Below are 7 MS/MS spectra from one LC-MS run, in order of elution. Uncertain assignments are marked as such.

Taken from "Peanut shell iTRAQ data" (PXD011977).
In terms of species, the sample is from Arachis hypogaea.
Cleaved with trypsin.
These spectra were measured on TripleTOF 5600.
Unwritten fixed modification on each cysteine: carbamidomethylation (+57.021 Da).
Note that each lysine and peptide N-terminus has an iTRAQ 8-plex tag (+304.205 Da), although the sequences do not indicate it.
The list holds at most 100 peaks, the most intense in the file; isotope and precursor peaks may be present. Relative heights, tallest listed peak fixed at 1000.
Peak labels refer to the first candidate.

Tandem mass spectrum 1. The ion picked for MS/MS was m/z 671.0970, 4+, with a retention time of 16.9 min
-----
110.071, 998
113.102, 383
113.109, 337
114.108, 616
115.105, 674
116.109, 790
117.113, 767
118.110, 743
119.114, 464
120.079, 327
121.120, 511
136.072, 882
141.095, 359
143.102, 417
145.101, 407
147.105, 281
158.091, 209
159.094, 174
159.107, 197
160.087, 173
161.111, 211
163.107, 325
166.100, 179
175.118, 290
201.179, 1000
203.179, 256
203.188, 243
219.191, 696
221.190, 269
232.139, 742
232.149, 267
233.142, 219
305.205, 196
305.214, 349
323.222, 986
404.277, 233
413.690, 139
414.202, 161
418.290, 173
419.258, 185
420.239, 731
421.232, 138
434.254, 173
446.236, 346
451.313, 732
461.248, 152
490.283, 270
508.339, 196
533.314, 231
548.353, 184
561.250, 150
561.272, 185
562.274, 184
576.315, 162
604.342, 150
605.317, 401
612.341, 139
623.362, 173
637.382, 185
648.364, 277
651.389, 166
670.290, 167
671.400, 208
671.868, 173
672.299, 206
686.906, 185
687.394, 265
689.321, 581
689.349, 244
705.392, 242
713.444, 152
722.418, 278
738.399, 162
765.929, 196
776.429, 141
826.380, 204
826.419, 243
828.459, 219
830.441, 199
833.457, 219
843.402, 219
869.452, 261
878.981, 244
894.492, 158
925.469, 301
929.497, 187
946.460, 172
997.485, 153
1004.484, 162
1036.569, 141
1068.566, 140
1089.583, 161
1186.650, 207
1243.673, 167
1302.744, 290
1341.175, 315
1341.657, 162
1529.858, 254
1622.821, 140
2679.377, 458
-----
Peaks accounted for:
m/z 451.313: y1
m/z 651.389: y9^2
m/z 686.906: y10^2
m/z 722.418: y11^2
m/z 765.929: y12^2
m/z 420.239: b1
m/z 605.317: b3
m/z 1004.484: b7
m/z 305.214: cleaved tag
m/z 113.102: reporter ion
m/z 113.109: reporter ion
m/z 114.108: reporter ion
m/z 115.105: reporter ion
m/z 116.109: reporter ion
m/z 117.113: reporter ion
m/z 118.110: reporter ion
m/z 119.114: reporter ion
m/z 121.120: reporter ion
Possible sequences:
1. N[+0.9840]ANLN[+0.9840]NGFSAAGPSELRPNK, probability 0.45
2. NAN[+0.9840]LN[+0.9840]NGFSAAGPSELRPNK, probability 0.30
3. N[+0.9840]ANLNN[+0.9840]GFSAAGPSELRPNK, probability 0.05
4. NAN[+0.9840]LNN[+0.9840]GFSAAGPSELRPNK, probability 0.05

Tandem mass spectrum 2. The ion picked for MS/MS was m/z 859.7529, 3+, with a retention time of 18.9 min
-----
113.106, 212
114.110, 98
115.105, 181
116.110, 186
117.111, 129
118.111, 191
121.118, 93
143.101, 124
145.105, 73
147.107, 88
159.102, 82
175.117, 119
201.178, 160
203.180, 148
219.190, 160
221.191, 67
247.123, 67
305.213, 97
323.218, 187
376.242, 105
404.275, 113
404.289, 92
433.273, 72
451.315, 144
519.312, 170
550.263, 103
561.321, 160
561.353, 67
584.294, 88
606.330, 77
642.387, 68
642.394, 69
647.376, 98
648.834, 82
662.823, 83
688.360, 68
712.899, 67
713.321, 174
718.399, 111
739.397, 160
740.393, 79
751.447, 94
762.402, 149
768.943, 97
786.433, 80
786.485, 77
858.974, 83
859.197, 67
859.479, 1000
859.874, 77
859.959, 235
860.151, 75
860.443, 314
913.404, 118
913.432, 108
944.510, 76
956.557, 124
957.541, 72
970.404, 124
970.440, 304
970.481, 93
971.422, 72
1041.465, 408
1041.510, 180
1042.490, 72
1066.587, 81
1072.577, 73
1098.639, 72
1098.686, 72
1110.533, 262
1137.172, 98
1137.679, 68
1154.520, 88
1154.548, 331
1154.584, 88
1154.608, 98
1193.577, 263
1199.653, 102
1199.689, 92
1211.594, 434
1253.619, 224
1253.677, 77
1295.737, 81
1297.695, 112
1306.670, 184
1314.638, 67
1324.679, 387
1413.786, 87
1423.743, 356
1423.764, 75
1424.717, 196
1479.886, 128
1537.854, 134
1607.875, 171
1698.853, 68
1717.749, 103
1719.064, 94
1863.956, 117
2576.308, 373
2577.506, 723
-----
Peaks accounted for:
m/z 175.117: y1
m/z 247.123: y5^2
m/z 550.263: y6
m/z 713.321: y7
m/z 913.404: y9
m/z 970.440: y10
m/z 1041.465: y11
m/z 1154.548: y12
m/z 1253.619: y13
m/z 739.397: b3
m/z 1110.533: b7
m/z 1211.594: b8
m/z 1324.679: b9
m/z 1423.743: b10
m/z 1607.875: b12
m/z 1193.577: b8-18
m/z 1306.670: b9-18
m/z 305.213: cleaved tag
m/z 113.106: reporter ion
m/z 114.110: reporter ion
m/z 115.105: reporter ion
m/z 116.110: reporter ion
m/z 117.111: reporter ion
m/z 118.111: reporter ion
m/z 121.118: reporter ion
m/z 740.393: b3+i
Possible sequences:
1. YRN[+0.9840]AGQDTIVLAGAEYGSGSSR, probability 0.75
2. YR[+0.9840]NAGQDTIVLAGAEYGSGSSR, probability 0.20

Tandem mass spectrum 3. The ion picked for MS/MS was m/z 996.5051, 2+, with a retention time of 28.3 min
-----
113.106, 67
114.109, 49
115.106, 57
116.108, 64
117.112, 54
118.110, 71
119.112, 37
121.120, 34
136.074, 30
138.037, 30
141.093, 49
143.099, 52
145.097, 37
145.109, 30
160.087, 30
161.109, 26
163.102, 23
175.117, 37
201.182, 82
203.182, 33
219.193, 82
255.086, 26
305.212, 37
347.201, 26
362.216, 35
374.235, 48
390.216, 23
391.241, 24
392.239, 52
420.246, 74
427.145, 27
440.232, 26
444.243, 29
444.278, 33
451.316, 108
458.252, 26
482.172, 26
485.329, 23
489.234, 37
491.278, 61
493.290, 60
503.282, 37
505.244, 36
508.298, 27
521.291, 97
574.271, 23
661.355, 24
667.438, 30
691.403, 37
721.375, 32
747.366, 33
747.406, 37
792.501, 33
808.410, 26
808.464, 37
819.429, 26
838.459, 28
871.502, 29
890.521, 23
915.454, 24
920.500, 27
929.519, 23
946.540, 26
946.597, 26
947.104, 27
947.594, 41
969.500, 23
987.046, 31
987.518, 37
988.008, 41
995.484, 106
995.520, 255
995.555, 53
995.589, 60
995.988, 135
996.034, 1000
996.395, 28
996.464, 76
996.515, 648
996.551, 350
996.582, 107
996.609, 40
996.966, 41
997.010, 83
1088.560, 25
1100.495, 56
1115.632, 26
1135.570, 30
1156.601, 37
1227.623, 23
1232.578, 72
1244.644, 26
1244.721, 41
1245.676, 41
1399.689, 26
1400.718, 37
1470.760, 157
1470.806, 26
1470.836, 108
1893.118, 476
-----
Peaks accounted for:
m/z 175.117: y1
m/z 1244.644: y11
m/z 1470.760: y13
m/z 392.239: b1
m/z 521.291: b2
m/z 440.232: y4-17
m/z 1227.623: y11-17
m/z 503.282: b2-18
m/z 493.290: a2
m/z 987.518: p-17^2
m/z 305.212: cleaved tag
m/z 113.106: reporter ion
m/z 114.109: reporter ion
m/z 115.106: reporter ion
m/z 116.108: reporter ion
m/z 117.112: reporter ion
m/z 118.110: reporter ion
m/z 119.112: reporter ion
m/z 121.120: reporter ion
Possible sequences:
1. SEPEPSFEILTNPAR isolated at M+1, probability 0.65
2. another sequence or form, probability 0.35

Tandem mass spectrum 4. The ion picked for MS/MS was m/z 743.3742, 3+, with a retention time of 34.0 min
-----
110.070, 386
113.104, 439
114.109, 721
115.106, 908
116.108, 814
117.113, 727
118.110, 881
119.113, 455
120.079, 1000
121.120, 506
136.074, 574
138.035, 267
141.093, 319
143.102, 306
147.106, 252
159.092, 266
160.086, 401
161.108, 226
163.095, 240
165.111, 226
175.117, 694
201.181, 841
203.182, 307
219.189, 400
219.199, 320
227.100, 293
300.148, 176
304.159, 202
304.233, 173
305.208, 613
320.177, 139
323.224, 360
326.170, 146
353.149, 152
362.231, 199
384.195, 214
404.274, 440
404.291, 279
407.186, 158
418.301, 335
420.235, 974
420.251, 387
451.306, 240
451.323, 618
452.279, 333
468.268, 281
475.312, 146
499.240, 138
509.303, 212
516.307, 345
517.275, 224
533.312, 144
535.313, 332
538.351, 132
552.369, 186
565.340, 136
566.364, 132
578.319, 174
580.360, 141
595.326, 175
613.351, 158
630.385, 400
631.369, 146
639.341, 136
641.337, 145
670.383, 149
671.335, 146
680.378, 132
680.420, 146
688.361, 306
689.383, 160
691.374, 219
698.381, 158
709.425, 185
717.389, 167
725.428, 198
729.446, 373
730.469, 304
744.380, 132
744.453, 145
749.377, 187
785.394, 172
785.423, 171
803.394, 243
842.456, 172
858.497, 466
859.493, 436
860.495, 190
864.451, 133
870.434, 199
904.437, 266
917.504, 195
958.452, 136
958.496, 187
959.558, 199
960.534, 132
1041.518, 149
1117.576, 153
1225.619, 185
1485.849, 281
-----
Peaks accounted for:
m/z 175.117: y1
m/z 516.307: y4
m/z 688.361: y6
m/z 803.394: y7
m/z 904.437: y8
m/z 404.274: b1
m/z 535.313: b2
m/z 698.381: b3
m/z 870.434: b5
m/z 1225.619: b8
m/z 671.335: y6-17
m/z 785.394: y7-18
m/z 680.378: b3-18
m/z 670.383: a3
m/z 136.074: Imm-Y
m/z 113.104: reporter ion
m/z 114.109: reporter ion
m/z 115.106: reporter ion
m/z 116.108: reporter ion
m/z 117.113: reporter ion
m/z 118.110: reporter ion
m/z 119.113: reporter ion
m/z 121.120: reporter ion
Possible sequences:
1. VMYGDQLNVTN[+0.9840]GDLLDR, probability 0.98

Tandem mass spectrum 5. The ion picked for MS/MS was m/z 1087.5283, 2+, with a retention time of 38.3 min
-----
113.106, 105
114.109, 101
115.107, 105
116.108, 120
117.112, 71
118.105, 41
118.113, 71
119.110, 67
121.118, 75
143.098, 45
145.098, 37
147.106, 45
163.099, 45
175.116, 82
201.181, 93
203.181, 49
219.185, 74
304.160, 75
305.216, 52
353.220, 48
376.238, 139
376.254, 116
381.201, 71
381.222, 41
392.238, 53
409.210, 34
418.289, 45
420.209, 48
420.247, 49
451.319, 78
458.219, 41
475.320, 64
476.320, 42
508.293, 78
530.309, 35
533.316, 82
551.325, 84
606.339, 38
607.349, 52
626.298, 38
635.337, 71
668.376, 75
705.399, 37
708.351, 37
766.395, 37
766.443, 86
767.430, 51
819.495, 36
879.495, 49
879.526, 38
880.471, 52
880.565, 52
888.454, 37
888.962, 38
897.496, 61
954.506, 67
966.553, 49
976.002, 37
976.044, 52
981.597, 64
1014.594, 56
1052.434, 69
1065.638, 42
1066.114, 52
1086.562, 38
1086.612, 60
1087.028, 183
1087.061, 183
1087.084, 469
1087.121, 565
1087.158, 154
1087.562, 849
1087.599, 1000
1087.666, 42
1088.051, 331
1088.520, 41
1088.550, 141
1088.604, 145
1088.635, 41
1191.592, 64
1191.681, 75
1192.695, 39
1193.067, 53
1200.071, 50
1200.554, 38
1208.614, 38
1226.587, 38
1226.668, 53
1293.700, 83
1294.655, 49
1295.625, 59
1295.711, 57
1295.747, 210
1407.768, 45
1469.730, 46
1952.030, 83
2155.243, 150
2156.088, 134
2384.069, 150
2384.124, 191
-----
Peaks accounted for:
m/z 175.116: y1
m/z 508.293: y4
m/z 1294.655: y12
m/z 376.254: b1
m/z 475.320: b2
m/z 635.337: b3
m/z 766.395: b4
m/z 1295.625: b9
m/z 607.349: a3
m/z 1087.061: p^2
m/z 113.106: reporter ion
m/z 114.109: reporter ion
m/z 115.107: reporter ion
m/z 116.108: reporter ion
m/z 117.112: reporter ion
m/z 118.105: reporter ion
m/z 118.113: reporter ion
m/z 119.110: reporter ion
m/z 121.118: reporter ion
m/z 476.320: b2+i
Possible sequences:
1. AVCMISNNTAVAEVFSR isolated at M+1, probability 0.25
2. AVCMISNN[+0.9840]TAVAEVFSR, probability 0.05
3. another sequence or form, probability 0.70

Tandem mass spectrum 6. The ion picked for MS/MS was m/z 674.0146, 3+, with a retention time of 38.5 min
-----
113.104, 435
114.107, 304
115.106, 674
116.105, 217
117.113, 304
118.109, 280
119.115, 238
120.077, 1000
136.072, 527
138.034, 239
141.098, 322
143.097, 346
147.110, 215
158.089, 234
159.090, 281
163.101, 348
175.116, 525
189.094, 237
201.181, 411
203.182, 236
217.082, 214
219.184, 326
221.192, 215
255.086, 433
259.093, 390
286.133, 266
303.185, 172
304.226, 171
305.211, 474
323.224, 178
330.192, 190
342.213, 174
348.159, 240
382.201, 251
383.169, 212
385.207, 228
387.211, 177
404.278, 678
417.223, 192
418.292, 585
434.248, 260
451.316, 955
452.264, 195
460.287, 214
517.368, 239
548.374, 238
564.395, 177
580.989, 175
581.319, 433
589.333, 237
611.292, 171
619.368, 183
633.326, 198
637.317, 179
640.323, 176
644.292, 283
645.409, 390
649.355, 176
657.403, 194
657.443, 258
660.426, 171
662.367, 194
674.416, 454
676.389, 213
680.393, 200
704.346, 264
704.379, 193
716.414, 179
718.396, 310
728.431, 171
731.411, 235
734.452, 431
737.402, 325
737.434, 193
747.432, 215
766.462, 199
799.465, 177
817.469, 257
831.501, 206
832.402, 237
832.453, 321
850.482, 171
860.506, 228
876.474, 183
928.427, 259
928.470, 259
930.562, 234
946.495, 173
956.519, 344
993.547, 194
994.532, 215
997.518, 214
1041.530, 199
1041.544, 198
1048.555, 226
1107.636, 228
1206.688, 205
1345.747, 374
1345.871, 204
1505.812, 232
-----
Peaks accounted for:
m/z 175.116: y1
m/z 460.287: y4
m/z 589.333: y5
m/z 704.346: y6
m/z 946.495: y8
m/z 434.248: b1
m/z 581.319: b2
m/z 680.393: b3
m/z 737.402: b4
m/z 158.089: y1-17
m/z 928.470: y8-18
m/z 662.367: b3-18
m/z 305.211: cleaved tag
m/z 113.104: reporter ion
m/z 114.107: reporter ion
m/z 115.106: reporter ion
m/z 116.105: reporter ion
m/z 117.113: reporter ion
m/z 118.109: reporter ion
m/z 119.115: reporter ion
Possible sequences:
1. EFVGFSTELDESVVR isolated at M+2, probability 0.90

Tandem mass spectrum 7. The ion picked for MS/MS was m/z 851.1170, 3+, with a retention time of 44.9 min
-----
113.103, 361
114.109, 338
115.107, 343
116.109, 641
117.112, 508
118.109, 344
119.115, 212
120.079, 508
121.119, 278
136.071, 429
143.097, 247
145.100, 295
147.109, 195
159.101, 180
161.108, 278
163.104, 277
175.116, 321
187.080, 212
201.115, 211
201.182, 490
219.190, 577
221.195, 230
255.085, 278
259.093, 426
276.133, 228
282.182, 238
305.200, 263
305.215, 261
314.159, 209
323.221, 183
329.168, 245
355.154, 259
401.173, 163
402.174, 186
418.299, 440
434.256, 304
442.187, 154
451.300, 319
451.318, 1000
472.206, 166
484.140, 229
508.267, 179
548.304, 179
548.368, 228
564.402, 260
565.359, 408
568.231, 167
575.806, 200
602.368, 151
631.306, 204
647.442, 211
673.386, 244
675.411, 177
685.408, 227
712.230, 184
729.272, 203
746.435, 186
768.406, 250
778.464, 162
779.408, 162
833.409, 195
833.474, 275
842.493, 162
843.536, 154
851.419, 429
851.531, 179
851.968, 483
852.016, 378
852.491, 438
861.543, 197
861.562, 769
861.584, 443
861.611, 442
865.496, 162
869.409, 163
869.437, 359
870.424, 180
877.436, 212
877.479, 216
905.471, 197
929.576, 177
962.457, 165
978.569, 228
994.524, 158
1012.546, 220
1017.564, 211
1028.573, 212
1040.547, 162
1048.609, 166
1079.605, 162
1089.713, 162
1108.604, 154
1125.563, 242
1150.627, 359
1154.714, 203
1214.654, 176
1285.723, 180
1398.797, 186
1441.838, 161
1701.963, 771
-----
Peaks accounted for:
m/z 451.318: y1
m/z 565.359: y2
m/z 778.464: y4
m/z 865.496: y5
m/z 978.569: y6
m/z 434.256: b1
m/z 548.304: b2
m/z 869.437: b5
m/z 1150.627: b8
m/z 305.215: cleaved tag
m/z 113.103: reporter ion
m/z 114.109: reporter ion
m/z 115.107: reporter ion
m/z 116.109: reporter ion
m/z 117.112: reporter ion
m/z 118.109: reporter ion
m/z 119.115: reporter ion
m/z 121.119: reporter ion
Possible sequences:
1. ENYGTPLAFQFLSNVNK isolated at M+1, probability 0.55
2. ENYGTPLAFQ[+0.9840]FLSNVNK, probability 0.20
3. another sequence or form, probability 0.25